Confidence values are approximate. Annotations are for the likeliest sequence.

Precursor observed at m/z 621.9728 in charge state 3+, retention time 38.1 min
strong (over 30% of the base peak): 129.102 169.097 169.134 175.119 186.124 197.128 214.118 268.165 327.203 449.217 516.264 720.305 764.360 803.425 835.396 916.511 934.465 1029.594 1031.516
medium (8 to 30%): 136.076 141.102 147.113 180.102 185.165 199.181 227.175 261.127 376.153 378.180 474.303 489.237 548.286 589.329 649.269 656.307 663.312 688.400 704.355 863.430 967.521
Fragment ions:
- 147.113: y1 +K
- 378.180: y3 +C(cam)A
- 449.217: y4 +A
- 548.286: y5 +V
- 663.312: y6 +D
- 764.360: y7 +T
- 835.396: y8 +A
- 934.465: y9 +V
- 1031.516: y10 +P
- 516.264: y10^2
- 261.127: b2 +LM(ox)
- 489.237: b4 +VE
- 649.269: b5 +C(cam)
- 720.305: b6 +A
- 129.102: y1-H2O
- 197.128: b2-CH4SO
- 656.307: b6-CH4SO
- 268.165: internal PVA
- 376.153: internal M(ox)VE
Ranked matches:
1) LM(ox)VEC(cam)AIPVATDVAC(cam)AK: 0.99
Modifications: oxidation on M2, carbamidomethylation on C5 and carbamidomethylation on C15
Monoisotopic mass: 1862.8940 Da
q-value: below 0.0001
Protein's organism: Aliivibrio salmonicida
Order taken from the database: L1-M2, V3-E4, C15-A16

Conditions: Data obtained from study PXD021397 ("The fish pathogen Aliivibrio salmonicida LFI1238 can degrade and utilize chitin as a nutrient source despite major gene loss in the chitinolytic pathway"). The origin of the sample is Aliivibrio salmonicida LFI1238. Proteins were digested with trypsin. Instrument: Q Exactive (fragmentation by HCD).